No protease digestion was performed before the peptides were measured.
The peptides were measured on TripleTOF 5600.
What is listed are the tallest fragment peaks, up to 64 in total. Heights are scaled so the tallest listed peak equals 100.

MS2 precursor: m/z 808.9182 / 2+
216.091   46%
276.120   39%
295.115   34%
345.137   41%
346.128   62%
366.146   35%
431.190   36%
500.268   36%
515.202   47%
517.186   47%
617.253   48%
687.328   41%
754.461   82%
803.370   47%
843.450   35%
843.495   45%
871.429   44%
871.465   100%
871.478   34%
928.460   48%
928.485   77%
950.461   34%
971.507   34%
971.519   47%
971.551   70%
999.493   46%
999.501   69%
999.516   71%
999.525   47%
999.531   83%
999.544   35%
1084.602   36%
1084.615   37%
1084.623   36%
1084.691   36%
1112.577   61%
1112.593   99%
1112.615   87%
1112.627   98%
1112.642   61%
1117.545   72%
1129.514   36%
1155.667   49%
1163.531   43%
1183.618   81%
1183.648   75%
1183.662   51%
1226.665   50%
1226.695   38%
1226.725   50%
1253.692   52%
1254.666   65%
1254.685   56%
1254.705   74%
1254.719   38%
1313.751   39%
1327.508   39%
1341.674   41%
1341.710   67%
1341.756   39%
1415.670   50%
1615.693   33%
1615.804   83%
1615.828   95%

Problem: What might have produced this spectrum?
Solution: WRSEQAIGAIAASQE [0.99]

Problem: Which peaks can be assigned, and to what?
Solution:
* 276.120 = y2
* 687.328 = b5
* 871.429 = b7
* 928.460 = b8
* 999.501 = b9
* 500.268 = b9++
* 1112.577 = b10
* 1183.618 = b11
* 1254.666 = b12
* 1341.674 = b13
* 345.137 = y3-H2O
* 346.128 = y3-NH3
* 843.450 = a7
* 971.507 = a9
* 1084.602 = a10
* 1226.665 = a12

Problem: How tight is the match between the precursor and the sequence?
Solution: Calc. m/z 808.9050, error +16.3 ppm.

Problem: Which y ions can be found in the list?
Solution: y2.